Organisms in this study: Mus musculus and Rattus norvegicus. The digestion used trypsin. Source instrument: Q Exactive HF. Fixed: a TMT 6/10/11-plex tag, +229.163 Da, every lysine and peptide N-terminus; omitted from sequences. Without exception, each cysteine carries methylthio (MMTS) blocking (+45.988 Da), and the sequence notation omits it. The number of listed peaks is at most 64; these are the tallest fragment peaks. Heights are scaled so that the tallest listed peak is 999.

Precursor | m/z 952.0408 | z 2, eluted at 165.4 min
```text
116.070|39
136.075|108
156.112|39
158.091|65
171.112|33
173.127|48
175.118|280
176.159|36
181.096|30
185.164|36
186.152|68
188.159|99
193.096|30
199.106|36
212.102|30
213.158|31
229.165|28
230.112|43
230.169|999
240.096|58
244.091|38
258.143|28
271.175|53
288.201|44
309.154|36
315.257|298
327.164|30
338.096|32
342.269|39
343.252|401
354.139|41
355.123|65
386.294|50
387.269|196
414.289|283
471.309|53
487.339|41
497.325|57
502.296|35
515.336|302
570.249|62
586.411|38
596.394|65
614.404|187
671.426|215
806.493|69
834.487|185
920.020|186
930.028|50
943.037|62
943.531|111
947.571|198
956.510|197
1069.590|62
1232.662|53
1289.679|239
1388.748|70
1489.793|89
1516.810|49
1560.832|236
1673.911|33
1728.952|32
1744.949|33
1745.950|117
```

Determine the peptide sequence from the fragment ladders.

The neutral mass is 1902.067 Da for the 2+ precursor at m/z 952.0408.

Start at 19.018 (water plus a proton) and follow the y series from the C-terminus:
y1 175.118: +156.100 = R
y2 288.201: +113.083 = L/I
y3 387.269: +99.068 = V
y4 502.296: +115.027 = D
y? 956.510: +454.214 = a gap, not read here
y? 1069.590: +113.080 = L/I
y? 1232.662: +163.072 = Y
y? 1289.679: +57.017 = G
y? 1388.748: +99.069 = V
y? 1489.793: +101.045 = T
y? 1560.832: +71.039 = A
Step from the last y ion to MH+: 342.24 = L/I with the terminal +229.16

Starting from a proton (1.007), the b series reads from the N-terminus:
b1 343.252: +342.245 = L/I with the terminal +229.16
b2 414.289: +71.037 = A
b3 515.336: +101.047 = T
b4 614.404: +99.068 = V
b5 671.426: +57.022 = G
b6 834.487: +163.061 = Y
b7 947.571: +113.084 = L/I
b? 1516.810: +569.239 = a gap, not read here
b? 1728.952: +212.142 = a gap consistent with L/I + V
What remains between the final b ion and the whole peptide (MH+, less water)? 156.11 = R

Putting the steps together: LATVGYL(454.214 Da)DVLR. This is not a full sequence. I and L are not distinguished.

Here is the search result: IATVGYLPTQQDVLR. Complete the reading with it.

PTQQ accounts for the 454.214 gap (calc. 454.218).
The whole peptide comes to 1902.078 Da, against 1902.067 measured.

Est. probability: 99%
Fragment annotation:
m/z 175.12: y1
m/z 288.20: y2
m/z 387.27: y3
m/z 502.30: y4
m/z 956.51: y8
m/z 1069.59: y9
m/z 1232.66: y10
m/z 1289.68: y11
m/z 1388.75: y12
m/z 1489.79: y13
m/z 1560.83: y14
m/z 343.25: b1
m/z 414.29: b2
m/z 515.34: b3
m/z 614.40: b4
m/z 671.43: b5
m/z 834.49: b6
m/z 947.57: b7
m/z 1516.81: b12
m/z 1728.95: b14
m/z 158.09: y1-NH3
m/z 271.18: y2-NH3
m/z 497.33: b3-H2O
m/z 596.39: b4-H2O
m/z 315.26: a1
m/z 386.29: a2
m/z 487.34: a3
m/z 586.41: a4
m/z 806.49: a6
m/z 943.04: prec-H2O++
m/z 943.53: prec-NH3++
m/z 171.11: int PT-CO
m/z 181.10: int PT-H2O
m/z 185.16: int VL-CO
m/z 199.11: int PT
m/z 212.10: int TQ-H2O
m/z 213.16: int VL
m/z 230.11: int TQ
m/z 244.09: int QD
m/z 258.14: int TVG
m/z 309.15: int PTQ-H2O
m/z 327.16: int PTQ
m/z 570.25: int PTQQD
m/z 136.08: imm. Y
m/z 230.17: cleaved tag